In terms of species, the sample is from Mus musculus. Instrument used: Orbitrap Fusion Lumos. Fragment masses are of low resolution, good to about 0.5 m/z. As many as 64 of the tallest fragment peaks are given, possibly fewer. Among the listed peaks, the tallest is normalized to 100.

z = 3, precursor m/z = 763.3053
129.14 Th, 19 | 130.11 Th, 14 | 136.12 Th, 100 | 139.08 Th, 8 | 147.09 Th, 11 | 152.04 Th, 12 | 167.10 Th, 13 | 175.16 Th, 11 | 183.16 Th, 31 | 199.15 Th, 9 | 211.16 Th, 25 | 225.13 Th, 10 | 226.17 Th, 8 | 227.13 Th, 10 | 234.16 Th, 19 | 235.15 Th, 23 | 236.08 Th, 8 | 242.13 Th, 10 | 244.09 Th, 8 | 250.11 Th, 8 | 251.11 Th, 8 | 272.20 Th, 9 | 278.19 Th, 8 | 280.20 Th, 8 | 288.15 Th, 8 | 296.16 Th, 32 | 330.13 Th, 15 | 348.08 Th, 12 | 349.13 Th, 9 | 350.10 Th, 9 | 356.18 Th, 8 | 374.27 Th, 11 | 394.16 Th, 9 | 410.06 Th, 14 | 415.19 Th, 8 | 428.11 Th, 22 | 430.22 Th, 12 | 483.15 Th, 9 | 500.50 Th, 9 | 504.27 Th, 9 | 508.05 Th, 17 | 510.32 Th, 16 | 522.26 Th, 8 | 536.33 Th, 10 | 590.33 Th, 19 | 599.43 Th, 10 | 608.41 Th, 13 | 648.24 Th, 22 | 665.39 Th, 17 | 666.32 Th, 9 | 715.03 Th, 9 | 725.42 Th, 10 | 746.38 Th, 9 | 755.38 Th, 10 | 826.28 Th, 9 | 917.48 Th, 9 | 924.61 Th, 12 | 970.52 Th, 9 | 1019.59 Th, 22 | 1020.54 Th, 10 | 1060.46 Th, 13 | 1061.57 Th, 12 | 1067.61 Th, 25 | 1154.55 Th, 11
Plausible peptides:
* S(ph)PELQEDDPHSFAFGSDDSK - almost certain
Mass error: -0.6 ppm
Source protein: Ubiquitin carboxyl-terminal hydrolase 29 (Usp29, Q9ES63)
Protein's organism: Mus musculus
Interpreted peaks: 129.14 = y1-H2O, 147.09 = y1, 167.10 = b2-H3PO4, 175.16 = y3++, 234.16 = y2, 296.16 = b3-H3PO4, 394.16 = b3, 590.33 = y6-H2O or y11-H2O++, 599.43 = y11++, 608.41 = y6, 648.24 = y12++, 746.38 = b6-H2O, 755.38 = y7, 826.28 = y8, 970.52 = b17++, 1060.46 = y10